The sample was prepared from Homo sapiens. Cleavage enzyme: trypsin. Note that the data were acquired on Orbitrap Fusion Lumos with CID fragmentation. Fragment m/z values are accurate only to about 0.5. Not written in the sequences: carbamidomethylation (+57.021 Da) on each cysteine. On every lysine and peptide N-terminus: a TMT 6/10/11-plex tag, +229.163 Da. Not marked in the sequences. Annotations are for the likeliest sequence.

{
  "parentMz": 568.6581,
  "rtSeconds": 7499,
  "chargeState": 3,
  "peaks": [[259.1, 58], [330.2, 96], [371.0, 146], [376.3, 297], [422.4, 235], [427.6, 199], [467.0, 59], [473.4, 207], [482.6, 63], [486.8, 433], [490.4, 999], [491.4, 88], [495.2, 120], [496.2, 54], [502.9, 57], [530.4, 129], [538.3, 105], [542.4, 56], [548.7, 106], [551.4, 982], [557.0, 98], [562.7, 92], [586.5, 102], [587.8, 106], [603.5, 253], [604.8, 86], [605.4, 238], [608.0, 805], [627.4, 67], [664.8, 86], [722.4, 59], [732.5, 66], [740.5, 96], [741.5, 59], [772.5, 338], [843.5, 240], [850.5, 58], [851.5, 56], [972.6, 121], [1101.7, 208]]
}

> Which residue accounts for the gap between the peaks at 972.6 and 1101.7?
The match is glutamate (E): gap 129.1, residue mass 129.0.

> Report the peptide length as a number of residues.
Peptide length = 11 residues.

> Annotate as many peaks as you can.
y2 = 490.4; b8++ = 551.4; b9++ = 608.0; b7++ = 486.8; b5 = 772.5; y1 = 376.3; y3 = 603.5; b6 = 843.5; b6++ or y5-H2O++ = 422.4; b8 = 1101.7; y2-NH3 = 473.4; b7 = 972.6; y3-NH3 = 586.5; p-H2O+++ = 562.7; y2 isotope = 491.4; b10++ = 664.8; y4 = 732.5; y6++ = 467.0; b8-H2O++ = 542.4

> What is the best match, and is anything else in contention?
LNDSIAEELNK
Estimated probability: 0.99

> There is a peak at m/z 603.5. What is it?
The ion y3 accounts for m/z 603.5: the last 3 residues (LNK), charge 1+.

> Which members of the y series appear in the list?
y1, y2, y3, y4 and y6.

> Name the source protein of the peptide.
DNA-directed RNA polymerase III subunit RPC8 (POLR3H, Q9Y535), residues 22 to 32.